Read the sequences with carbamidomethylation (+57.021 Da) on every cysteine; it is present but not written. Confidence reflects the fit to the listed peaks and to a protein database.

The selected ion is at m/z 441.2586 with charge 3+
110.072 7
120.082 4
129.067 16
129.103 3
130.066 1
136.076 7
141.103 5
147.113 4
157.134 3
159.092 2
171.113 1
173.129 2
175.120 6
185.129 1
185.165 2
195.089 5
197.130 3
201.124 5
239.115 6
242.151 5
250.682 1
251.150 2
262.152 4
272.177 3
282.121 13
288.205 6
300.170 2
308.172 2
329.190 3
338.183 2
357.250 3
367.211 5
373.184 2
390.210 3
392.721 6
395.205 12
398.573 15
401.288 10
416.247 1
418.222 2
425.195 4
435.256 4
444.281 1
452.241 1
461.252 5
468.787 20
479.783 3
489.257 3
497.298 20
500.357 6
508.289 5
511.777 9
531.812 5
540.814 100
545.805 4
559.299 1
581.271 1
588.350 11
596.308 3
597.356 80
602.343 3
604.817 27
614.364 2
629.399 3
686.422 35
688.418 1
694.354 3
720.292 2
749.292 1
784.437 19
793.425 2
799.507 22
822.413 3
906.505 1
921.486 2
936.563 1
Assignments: {"y(10)²⁺": 540.814, "y(11)²⁺": 597.356, "y(6)": 686.422, "y(7)": 799.507, "y(9)²⁺": 497.298, "y(8)²⁺": 468.787, "b(2)": 129.067, "y(11)³⁺": 398.573, "int. SGH": 282.121, "int. LSGH": 395.205, "y(11)-H2O²⁺": 588.350, "y(3)": 401.288, "imm(H)": 110.072, "y(1)": 175.120, "y(4)": 500.357, "y(2)": 288.205, "int. GH": 195.089, "y(10)-H2O²⁺": 531.812, "int. LS": 201.124, "b(3)": 242.151, "p-H2O³⁺": 435.256, "y(5)": 629.399, "int. AL-CO": 157.134, "b(9)": 822.413, "b(10)": 921.486, "int. LS-CO": 173.129, "int. GHL": 308.172, "int. HL": 251.150, "b(8)-H2O²⁺": 338.183, "int. LG": 171.113, "y(8)": 936.563, "b(10)-H2O²⁺": 452.241, "int. AL": 185.129, "y(4)²⁺": 250.682}
Peptide: GALSGHLGEVLIR
Conf.: 99%
Other contenders: nothing close
Mods: none
Molecular formula: C58H100N18O17
Share of listed intensity explained: 72%
From protein: Small nuclear ribonucleoprotein F (SNRPF, P62306)
Precursor neutral mass: 1320.754 Da
Stretches of unproven order: G1-A2

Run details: Sample source (organism): Homo sapiens. Peptides were fragmented with HCD.